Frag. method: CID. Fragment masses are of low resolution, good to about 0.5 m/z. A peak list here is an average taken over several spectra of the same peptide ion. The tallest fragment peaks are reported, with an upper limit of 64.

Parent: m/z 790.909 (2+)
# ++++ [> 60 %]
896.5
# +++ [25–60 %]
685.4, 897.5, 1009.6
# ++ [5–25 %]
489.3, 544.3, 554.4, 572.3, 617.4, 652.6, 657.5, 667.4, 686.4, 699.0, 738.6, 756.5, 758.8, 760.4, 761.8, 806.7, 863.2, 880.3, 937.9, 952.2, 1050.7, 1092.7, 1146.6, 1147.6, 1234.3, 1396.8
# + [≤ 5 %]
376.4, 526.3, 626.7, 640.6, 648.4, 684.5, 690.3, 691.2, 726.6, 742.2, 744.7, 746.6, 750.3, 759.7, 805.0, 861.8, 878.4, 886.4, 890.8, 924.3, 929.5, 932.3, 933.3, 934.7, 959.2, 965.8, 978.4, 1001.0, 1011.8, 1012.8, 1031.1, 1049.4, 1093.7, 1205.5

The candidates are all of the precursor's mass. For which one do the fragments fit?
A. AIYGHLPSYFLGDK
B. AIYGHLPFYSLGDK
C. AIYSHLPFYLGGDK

Choice C (AIYSHLPFYLGGDK).

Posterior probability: 99%
Fragment ions: 489.3 [y(5)], 544.3 [a(5)], 554.4 [b(5)-H2O], 572.3 [b(5)], 617.4 [y(11)^2], 657.5 [a(6)], 667.4 [b(6)-H2O], 685.4 [b(6)], 686.4 [b(6) M+1], 699.0 [y(12)^2], 878.4 [y(8)-H2O], 896.5 [y(8)], 897.5 [y(8) M+1], 929.5 [b(8)], 1009.6 [y(9)], 1092.7 [b(9)], 1093.7 [b(9) M+1], 1146.6 [y(10)], 1147.6 [y(10) M+1], 1396.8 [y(12)]